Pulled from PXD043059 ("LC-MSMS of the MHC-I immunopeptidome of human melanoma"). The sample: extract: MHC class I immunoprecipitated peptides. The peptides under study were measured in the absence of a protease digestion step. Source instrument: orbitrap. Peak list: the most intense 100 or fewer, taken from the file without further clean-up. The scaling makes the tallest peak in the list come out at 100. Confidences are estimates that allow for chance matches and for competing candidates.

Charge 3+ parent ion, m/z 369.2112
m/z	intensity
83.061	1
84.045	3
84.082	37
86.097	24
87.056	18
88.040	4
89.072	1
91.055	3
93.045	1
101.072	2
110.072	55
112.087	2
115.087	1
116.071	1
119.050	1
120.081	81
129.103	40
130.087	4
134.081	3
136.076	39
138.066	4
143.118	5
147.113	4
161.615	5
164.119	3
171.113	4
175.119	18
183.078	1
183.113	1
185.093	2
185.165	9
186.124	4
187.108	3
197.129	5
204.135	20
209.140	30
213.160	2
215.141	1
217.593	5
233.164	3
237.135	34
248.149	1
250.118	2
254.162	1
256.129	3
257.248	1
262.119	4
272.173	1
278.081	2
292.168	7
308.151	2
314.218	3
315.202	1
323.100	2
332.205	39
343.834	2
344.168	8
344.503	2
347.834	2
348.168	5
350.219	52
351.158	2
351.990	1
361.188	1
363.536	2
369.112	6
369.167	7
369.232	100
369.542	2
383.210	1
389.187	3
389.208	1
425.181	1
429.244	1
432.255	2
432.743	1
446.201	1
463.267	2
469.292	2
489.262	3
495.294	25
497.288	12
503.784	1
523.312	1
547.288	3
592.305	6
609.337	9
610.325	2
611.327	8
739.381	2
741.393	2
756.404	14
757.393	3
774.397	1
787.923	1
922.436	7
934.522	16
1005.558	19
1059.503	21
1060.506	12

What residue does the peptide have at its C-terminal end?
That is lysine (K).

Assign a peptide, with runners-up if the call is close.
HVIFNYKGK - 0.99

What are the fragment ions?
84.082 immonium K-NH3
86.097 immonium L/I
87.056 immonium N
110.072 immonium H
120.081 immonium F
129.103 y1-H2O
130.087 y1-NH3
136.076 immonium Y
147.113 y1
185.165 int(VI-CO)
186.124 y2-H2O
187.108 y2-NH3
204.135 y2
209.140 a2
213.160 int(VI)
237.135 b2
248.149 y4++
262.119 int(FN)
292.168 int(YK)
314.218 y3-H2O
315.202 y3-NH3
332.205 b3-H2O
350.219 b3
363.536 precursor-NH3+++
425.181 int(FNY)
469.292 a4
495.294 y4
497.288 b4
592.305 y5-NH3
609.337 y5
611.327 b5
739.381 y6-NH3
756.404 y6
774.397 b6